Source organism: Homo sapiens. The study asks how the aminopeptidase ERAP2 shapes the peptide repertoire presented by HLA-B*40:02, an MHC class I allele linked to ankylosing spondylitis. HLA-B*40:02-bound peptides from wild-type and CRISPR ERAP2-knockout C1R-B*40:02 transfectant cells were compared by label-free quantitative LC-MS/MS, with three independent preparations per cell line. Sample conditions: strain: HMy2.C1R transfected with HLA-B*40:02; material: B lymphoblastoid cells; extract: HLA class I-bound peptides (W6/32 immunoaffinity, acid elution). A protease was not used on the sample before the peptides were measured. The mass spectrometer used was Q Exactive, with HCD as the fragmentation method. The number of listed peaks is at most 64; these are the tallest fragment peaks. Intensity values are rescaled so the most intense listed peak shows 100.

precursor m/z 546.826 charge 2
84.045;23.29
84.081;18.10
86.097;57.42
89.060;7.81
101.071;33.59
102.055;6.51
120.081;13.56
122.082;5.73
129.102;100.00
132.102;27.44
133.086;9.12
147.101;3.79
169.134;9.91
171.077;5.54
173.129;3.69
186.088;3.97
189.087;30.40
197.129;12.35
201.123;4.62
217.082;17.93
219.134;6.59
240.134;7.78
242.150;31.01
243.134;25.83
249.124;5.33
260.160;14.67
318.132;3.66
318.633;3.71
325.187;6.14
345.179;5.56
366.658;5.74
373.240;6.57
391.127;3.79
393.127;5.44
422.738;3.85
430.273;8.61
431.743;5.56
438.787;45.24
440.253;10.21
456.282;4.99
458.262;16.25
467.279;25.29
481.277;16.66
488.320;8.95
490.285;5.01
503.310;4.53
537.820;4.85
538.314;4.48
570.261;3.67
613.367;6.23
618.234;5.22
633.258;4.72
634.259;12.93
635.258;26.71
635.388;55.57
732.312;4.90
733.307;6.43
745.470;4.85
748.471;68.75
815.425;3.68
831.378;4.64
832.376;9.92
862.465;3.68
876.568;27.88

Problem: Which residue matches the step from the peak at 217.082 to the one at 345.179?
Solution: Observed difference: 128.097. Matching residue: lysine (K). Residue mass: 128.095.

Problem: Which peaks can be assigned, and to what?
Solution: 748.471: y6; 86.097: imm(L/I); 635.388: y5; 438.787: y7²⁺; 189.087: a2; 876.568: y7; 132.102: y1; 84.045: imm(E-H2O); 84.081: imm(K-NH3); 217.082: b2; 481.277: b8²⁺; 458.262: b4; 120.081: imm(F); 440.253: b4-H2O; 488.320: y4; 430.273: y7-NH3²⁺; 102.055: imm(E); 345.179: b3; 431.743: b7²⁺; 537.820: prec-H2O²⁺; 201.123: internal-TV; 503.310: y8²⁺; 538.314: prec-NH3²⁺; 422.738: b7-H2O²⁺; 173.129: internal-TV-CO

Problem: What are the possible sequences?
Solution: {"SEKLFRTVL": "near certain, 99%"}

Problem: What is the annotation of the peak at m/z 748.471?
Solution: Assignment for m/z 748.471: y6, i.e. the last 6 residues (LFRTVL), charge 1+.

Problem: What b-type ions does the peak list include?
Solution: b2, b3, b4, b7 and b8.